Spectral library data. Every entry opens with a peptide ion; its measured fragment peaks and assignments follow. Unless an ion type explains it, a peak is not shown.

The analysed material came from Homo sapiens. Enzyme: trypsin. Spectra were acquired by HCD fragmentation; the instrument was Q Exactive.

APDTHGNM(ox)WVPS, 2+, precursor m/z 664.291
141.10 1 a2
159.09 18 imm W
169.10 1 b2
185.09 2 y2-H2O
203.10 100 y2
302.17 1 y3
420.67 3 b8++
522.23 1 b5
579.24 1 b6
622.25 1 internal-PDTHGN
693.29 3 b7
776.33 3 b8-CH4SO
840.33 8 b8
962.41 1 b9-CH4SO
1026.41 6 b9
1044.45 1 y9
1097.48 2 a10
1125.47 5 b10
Assignment confidence: 0.99

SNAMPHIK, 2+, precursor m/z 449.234
104.05 4 imm M
110.07 5 imm H
129.10 5 y1-H2O
130.09 9 y1-NH3
147.11 11 y1
174.09 3 a2
185.05 17 b2-NH3
202.08 77 b2
207.12 13 internal-PH-CO
223.15 11 internal-HI-CO
235.12 100 internal-PH
251.15 22 internal-HI
256.09 14 b3-NH3
260.20 17 y2
273.12 34 b3
348.20 19 internal-PHI
366.16 5 internal-MPH
397.25 20 y3
476.30 3 y4-H2O
494.31 78 y4
625.35 9 y5
696.38 22 y6
Assignment confidence: 0.99